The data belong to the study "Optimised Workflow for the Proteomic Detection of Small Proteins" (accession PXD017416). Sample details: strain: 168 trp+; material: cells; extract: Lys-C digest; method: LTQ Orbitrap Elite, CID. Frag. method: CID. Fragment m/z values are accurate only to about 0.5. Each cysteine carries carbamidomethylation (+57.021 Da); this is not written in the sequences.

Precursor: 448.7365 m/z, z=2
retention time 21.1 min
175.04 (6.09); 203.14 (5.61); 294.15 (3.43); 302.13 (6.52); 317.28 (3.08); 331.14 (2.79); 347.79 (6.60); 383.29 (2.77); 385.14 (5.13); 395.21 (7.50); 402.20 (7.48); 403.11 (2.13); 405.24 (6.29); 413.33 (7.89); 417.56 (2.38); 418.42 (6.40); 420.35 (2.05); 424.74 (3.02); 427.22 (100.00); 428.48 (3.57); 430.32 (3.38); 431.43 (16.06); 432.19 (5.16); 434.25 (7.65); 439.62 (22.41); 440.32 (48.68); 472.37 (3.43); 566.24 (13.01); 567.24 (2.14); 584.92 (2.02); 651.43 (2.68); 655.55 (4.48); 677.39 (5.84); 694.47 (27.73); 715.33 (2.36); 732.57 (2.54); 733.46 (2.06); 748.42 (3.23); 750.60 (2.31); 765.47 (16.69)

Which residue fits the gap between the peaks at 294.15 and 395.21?
Delta = 101.06; match: threonine (T) (residue mass 101.05).

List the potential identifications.
1. MAQK(+43.01)TFK (very likely, 90%)

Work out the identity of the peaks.
y5 = 694.47; prec-H2O 2+ = 439.62; y6 = 765.47; y4 = 566.24; y3 = 395.21; a2 = 175.04; y5-NH3 = 677.39; b2 = 203.14; y2 = 294.15; y6-NH3 = 748.42; b3 = 331.14; y4 isotope = 567.24

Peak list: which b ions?
b2 and b3.

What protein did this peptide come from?
Phosphocarrier protein HPr (ptsH, P08877), residues 1 to 7.